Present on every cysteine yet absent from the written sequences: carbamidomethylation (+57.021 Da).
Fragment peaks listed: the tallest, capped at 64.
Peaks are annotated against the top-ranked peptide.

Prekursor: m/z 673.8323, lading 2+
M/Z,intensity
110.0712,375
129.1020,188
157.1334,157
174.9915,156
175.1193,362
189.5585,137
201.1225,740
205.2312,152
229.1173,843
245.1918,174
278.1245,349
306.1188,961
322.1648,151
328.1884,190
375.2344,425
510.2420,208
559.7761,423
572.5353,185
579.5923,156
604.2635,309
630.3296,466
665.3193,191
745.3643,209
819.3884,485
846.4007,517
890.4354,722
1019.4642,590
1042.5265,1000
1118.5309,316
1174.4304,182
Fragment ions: y(1) +R (175.1193), y(5) (604.2635), y(7) +SK (819.3884), y(8) +A (890.4354), y(9) +E (1019.4642), y(9)^2 (510.2420), y(10) +V (1118.5309), y(10)^2 (559.7761), b(2) +DI (229.1173), b(3) +V (328.1884), a(2) (201.1225), precursor-NH3^2 (665.3193)
Top candidate: DIVEASKEGNER (confident, 99%)
Calculated mass: 1345.6474 Da
Source protein: Acetate kinase (ackA, A0ABN3ZCA5)
Species: Bacillus atrophaeus

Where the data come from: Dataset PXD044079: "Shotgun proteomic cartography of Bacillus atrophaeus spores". Sample from Bacillus atrophaeus ATCC 9372. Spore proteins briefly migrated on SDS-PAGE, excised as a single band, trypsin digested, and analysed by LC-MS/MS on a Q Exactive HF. Experimental condition: strain: ATCC 9372; material: spores; extract: SDS-PAGE single band, trypsin digest. Cleavage enzyme: trypsin. The data come from Q Exactive HF.